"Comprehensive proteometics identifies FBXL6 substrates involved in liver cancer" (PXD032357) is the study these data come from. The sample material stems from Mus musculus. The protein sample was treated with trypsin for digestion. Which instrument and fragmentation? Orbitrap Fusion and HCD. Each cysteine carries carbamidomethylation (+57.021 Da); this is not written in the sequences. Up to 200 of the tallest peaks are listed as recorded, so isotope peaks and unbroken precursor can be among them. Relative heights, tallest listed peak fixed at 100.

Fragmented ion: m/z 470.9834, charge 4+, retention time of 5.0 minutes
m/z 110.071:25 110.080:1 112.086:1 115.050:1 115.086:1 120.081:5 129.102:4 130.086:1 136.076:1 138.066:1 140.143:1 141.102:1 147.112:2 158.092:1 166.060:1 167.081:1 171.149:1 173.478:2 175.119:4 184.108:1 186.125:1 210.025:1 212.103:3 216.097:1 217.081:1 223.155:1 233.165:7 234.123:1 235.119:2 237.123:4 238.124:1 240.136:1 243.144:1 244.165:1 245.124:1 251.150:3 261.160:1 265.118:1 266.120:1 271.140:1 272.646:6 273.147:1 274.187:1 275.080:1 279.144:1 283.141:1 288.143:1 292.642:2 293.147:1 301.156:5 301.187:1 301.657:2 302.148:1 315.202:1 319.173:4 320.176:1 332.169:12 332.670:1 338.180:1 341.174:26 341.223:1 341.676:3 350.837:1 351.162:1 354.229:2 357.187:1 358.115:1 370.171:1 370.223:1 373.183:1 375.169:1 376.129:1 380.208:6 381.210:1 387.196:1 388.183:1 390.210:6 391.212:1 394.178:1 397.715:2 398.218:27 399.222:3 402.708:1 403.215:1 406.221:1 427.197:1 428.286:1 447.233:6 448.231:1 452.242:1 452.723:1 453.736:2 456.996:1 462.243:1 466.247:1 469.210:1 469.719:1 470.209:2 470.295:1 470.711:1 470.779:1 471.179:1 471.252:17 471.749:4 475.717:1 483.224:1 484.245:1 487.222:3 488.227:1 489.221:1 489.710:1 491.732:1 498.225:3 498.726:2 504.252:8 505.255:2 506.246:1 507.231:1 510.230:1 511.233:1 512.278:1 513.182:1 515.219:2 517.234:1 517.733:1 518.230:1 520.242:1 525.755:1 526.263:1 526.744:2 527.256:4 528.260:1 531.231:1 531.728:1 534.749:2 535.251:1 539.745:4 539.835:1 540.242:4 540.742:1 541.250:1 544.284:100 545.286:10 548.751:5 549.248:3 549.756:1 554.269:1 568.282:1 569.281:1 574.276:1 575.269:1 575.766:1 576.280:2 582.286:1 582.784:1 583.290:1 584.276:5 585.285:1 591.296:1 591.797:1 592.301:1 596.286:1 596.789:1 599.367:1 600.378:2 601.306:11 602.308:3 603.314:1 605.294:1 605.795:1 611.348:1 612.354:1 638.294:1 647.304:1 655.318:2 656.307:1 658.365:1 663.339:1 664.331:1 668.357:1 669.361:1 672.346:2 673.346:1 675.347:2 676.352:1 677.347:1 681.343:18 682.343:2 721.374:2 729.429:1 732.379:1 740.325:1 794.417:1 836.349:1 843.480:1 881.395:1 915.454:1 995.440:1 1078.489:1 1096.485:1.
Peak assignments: H immonium at 110.071, R-NH3 immonium at 112.086, y1-NH3 at 158.092, y1 at 175.119, internal AGS at 216.097, y2-NH3 at 245.124, internal APN at 283.141, y6-NH3^2+ at 292.642, y6-NH3^2+ isotope at 293.147, y6^2+ at 301.156, y6^2+ isotope at 301.657, y3-NH3 at 302.148, y3 at 319.173, y3 isotope at 320.176, b2 at 357.187, internal CNT-H2O at 358.115, y4-NH3 at 373.183, internal CNT at 376.129, y4 at 390.210, y4 isotope at 391.212, internal PNAGS at 427.197, y5-NH3 at 487.222, y5-NH3 isotope at 488.227, b7-H2O^2+ at 489.221, b7-NH3^2+ at 489.710, b7^2+ at 498.225, b7^2+ isotope at 498.726, y5 at 504.252, y5 isotope at 505.255, b8-H2O^2+ at 539.745, b8-H2O^2+ isotope at 540.242, b8-H2O^2+ 2nd isotope at 540.742, b8^2+ at 548.751, b8^2+ isotope at 549.248, y6-H2O at 583.290, y6-NH3 at 584.276, y6-NH3 isotope at 585.285, b9-H2O^2+ at 596.286, b9-H2O^2+ isotope at 596.789, y6 at 601.306, y6 isotope at 602.308, y6 2nd isotope at 603.314, b9^2+ at 605.294, b9^2+ isotope at 605.795, y7-NH3 at 655.318, y7 at 672.346, y7 isotope at 673.346, b5 at 721.374, b7 at 995.440, b8-H2O at 1078.489, b8 at 1096.485
Putative peptide: K[+114.0429]NNIHCNTIAPNAGSR - confident, 99%
PTMs: a diglycine remnant of ubiquitin on K1 | Elemental formula: C75H125N29O26S | Monoisotopic mass: 1879.9071 Da | Mass error: -1.4 ppm | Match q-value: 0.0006 | Organism: Mus musculus
Another precursor seems to contribute: FLHPGSQR (2+, m/z 471.25): b2 at 261.160, b3 at 398.218, y4 at 447.233, y5 at 544.284, y6 at 681.343